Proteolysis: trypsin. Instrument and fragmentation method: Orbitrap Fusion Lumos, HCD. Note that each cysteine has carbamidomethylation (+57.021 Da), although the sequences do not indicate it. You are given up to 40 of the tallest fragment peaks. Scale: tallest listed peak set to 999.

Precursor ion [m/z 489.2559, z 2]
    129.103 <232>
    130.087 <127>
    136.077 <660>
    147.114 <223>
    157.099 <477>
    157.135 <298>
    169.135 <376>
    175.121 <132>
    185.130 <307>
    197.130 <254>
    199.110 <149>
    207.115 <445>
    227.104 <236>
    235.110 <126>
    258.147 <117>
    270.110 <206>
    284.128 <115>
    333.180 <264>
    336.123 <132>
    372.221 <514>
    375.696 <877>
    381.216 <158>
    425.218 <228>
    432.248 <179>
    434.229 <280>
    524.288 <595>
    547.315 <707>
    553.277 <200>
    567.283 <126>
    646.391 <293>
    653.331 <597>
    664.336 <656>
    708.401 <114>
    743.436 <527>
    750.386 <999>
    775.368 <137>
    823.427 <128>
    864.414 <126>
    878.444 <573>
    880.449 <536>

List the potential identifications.
LAEPGEFSK (0.99)

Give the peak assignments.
[(664.34, "y6"), (185.13, "b2"), (157.14, "a2"), (129.10, "y1-18"), (147.11, "y1"), (381.22, "y3"), (775.37, "y7-18"), (130.09, "y1-17"), (864.41, "y8"), (567.28, "y5")]

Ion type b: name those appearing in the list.
b2.

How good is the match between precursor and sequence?
With a calculated m/z of 489.2506, the error comes to +10.9 ppm.

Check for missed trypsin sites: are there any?
Missed cleavages: none.